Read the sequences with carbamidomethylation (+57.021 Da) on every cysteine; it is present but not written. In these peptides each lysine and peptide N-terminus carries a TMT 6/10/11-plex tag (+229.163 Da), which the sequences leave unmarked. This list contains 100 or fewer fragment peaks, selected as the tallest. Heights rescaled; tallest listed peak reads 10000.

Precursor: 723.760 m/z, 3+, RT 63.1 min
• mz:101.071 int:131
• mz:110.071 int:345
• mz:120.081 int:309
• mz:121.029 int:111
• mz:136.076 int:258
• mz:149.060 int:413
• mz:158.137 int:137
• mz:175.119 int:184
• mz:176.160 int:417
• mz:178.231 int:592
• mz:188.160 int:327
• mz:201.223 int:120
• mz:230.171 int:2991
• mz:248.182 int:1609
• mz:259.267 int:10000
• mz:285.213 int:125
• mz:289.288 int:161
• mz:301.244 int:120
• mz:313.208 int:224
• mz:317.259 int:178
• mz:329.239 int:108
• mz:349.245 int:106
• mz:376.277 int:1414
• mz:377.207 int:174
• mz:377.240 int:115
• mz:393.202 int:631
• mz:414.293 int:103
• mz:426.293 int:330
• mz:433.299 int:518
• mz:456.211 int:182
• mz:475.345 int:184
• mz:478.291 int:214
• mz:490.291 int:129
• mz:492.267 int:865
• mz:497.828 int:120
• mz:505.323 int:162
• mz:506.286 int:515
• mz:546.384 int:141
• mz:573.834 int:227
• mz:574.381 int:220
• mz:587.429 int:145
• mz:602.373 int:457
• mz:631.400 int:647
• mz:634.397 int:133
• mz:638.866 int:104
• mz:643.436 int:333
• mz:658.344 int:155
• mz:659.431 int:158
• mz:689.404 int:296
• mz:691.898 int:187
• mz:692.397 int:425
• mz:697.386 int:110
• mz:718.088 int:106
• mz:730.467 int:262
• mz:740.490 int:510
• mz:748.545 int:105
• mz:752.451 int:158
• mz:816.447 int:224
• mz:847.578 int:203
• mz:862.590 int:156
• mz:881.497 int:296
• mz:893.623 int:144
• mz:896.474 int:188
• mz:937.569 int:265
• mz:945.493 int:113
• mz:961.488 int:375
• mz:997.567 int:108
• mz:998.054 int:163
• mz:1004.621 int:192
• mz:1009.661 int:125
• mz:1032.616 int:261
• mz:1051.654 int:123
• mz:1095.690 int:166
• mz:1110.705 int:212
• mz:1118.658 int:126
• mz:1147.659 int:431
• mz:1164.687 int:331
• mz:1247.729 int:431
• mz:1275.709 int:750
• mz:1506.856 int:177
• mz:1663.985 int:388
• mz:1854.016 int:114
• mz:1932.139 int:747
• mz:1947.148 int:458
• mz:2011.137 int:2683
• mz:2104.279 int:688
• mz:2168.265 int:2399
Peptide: M(diox)LPTQEITFNKK (40%)
Observed mass: 2168.258 Da
Annotation:
376.277 y1 +K
847.578 y3 +NK
497.828 y4++ +F
1095.690 y5 +T
1663.985 y10
393.202 b1 +M(diox)
506.286 b2 +L
961.488 b6
478.291 a2
718.088 precursor-NH3+++
101.071 imm. Q
120.081 imm. F
230.171 tag ion

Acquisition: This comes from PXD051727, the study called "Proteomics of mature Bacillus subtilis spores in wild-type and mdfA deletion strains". The sample was taken from Bacillus subtilis PY79. Recorded for this sample: strain: PY79; material: mature spores; extract: high pH reversed-phase peptide fraction; fraction: 7. The peptides come from proteins digested with trypsin. Which instrument? Orbitrap Fusion.